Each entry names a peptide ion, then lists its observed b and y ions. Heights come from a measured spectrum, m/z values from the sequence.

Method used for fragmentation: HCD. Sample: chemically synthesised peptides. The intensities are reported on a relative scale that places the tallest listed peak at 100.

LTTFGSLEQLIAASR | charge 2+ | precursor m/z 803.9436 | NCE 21
175.119 11 y1
215.139 13 b2
262.151 41 y2
333.188 37 y3
404.225 100 y4
517.309 32 y5
646.354 25 y12(2+)
696.878 82 y13(2+)
720.393 13 b7
747.402 15 y14(2+)
758.452 37 y7
849.435 16 b8
887.495 71 y8
1000.579 38 y9
1087.611 23 y10
1090.578 17 b10
1144.632 60 y11
1203.662 37 b11
1274.699 17 b12
1291.700 24 y12
1392.748 14 y13

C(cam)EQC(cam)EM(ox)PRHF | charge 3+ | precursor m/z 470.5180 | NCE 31
166.086 25 y1
278.653 7 y4(2+)
290.081 34 b2
303.145 16 y2
352.171 9 y5(2+)
416.692 10 y6(2+)
418.139 14 b3
459.246 6 y3
496.707 28 y7(2+)
556.299 100 y4
560.737 9 y8(2+)
578.170 7 b4
622.734 3 b9(2+)
625.258 7 y9(2+)
703.334 14 y5
707.212 4 b5
832.377 10 y6
992.408 9 y7

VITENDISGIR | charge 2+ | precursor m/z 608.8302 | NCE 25
175.119 4 y1
213.160 34 b2
288.203 1 y2
314.207 7 b3
345.224 4 y3
432.257 11 y4
443.250 2 b4
452.230 1 y8(2+)
502.754 23 y9(2+)
545.341 7 y5
557.293 2 b5
559.296 7 y10(2+)
660.367 7 y6
672.320 2 b6
774.410 23 y7
785.404 1 b7
872.436 1 b8
903.453 17 y8
1004.501 100 y9
1042.542 1 b10
1117.585 3 y10